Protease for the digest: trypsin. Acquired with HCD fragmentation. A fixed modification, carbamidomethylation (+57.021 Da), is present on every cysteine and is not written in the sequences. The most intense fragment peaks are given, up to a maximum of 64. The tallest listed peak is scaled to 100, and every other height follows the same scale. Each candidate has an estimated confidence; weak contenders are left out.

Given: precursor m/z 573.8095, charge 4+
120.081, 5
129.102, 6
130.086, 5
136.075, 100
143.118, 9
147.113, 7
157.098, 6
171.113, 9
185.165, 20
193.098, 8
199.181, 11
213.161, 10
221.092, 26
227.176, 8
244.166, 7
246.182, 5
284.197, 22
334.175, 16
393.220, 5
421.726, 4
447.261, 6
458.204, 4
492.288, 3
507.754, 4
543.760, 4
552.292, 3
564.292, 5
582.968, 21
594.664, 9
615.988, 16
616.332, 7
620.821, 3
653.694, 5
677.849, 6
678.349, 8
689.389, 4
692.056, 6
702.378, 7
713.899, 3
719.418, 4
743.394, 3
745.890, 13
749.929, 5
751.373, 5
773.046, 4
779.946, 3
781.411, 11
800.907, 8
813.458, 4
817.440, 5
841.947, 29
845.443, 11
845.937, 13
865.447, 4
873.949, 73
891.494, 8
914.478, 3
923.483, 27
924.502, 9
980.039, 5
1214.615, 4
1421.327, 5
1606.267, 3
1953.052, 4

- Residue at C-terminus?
  The residue is lysine (K).

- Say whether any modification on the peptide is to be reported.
  Yes, it bears oxidation on M20.

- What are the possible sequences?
  YGLLVGGAASHRYDLGGLVM(+15.99)VK, probability 99%

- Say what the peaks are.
  y1-18 129.102, y1-17 130.086, imm Y 136.075, internal-GL-28 143.118, y1 147.113, internal-VG 157.098, internal-GL 171.113, internal-LV-28 185.165, a2 193.098, internal-LL-28 199.181, internal-LV 213.161, b2 221.092, internal-LL 227.176, y2 246.182, internal-GLL 284.197, b3 334.175, y3 393.220, b4 447.261, y4 492.288, y17^3+ 582.968, y18^3+ 615.988, y19^3+ 653.694, y12^2+ 702.378, y13-64^2+ 713.899, y7 719.418, y13^2+ 745.890, y14^2+ 781.411, y17-64^2+ 841.947, y16^2+ 845.443, y17-17^2+ 865.447, y17^2+ 873.949, y18-64^2+ 891.494, y18-18^2+ 914.478, y18^2+ 923.483, y19^2+ 980.039